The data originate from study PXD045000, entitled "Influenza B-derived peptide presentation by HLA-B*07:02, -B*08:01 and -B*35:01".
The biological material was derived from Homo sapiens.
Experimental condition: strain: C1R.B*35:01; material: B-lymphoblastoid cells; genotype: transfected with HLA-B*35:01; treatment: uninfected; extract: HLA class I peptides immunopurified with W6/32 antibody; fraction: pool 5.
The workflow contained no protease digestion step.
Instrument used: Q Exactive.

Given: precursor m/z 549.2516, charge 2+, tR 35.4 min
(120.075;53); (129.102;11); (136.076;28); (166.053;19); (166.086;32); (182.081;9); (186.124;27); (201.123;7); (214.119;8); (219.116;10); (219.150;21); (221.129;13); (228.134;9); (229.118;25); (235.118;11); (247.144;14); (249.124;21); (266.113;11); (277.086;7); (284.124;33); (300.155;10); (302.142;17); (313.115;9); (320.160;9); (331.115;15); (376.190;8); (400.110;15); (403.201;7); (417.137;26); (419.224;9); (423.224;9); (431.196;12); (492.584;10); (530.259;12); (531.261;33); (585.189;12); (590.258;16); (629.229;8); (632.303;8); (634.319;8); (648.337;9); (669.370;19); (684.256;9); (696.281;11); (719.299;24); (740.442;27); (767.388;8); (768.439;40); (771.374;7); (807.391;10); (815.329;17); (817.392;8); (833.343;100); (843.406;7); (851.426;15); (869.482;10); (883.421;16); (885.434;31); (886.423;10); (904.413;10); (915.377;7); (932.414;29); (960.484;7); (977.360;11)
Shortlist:
  HPPEEENVF, probability 99%
Formula: C49H68N12O17
Error: +5.6 ppm
Share of listed intensity explained: 25%
Backbone bonds with an ion: 5 of 8
Taxon: Homo sapiens
Precursor neutral mass: 1096.489 Da
Order not shown by the fragments: H1-P2, P3-E5
Marked peaks: [(166.086, "y1"), (235.118, "b2"), (590.258, "b5"), (719.299, "b6"), (833.343, "b7"), (932.414, "b8"), (247.144, "y2-H2O"), (815.329, "b7-H2O"), (915.377, "b8-NH3"), (904.413, "a8"), (696.281, "internal PPEEEN")]